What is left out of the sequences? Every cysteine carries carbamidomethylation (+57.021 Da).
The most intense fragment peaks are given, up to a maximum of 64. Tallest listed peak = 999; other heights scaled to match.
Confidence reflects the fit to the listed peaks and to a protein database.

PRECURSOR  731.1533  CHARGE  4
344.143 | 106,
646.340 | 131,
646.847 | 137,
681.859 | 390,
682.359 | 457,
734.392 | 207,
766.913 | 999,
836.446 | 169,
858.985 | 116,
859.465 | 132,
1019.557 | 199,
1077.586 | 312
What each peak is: 836.446 [y8], 1077.586 [y11 +GAL], 646.340 [b12(2+)], 681.859 [b13(2+) +A], 766.913 [b15(2+) +LG], 734.392 [b22(3+)], 646.847 [b12(2+)+i], 682.359 [b13(2+)+i]
First choice: TLDHTRPTIGAQALGIAQGALDAAVAYVK
Estimated confidence: probable
Other candidates: n/a
Modifications: none
Chemical formula: C129H213N37O40
Precursor mass error: +2.4 ppm
Matched intensity: 84%
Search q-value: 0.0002
Neutral mass: 2920.584 Da

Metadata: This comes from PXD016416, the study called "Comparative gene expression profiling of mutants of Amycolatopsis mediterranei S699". The sample originates from Amycolatopsis mediterranei S699. Digestion was done with trypsin. These spectra were measured on Q Exactive.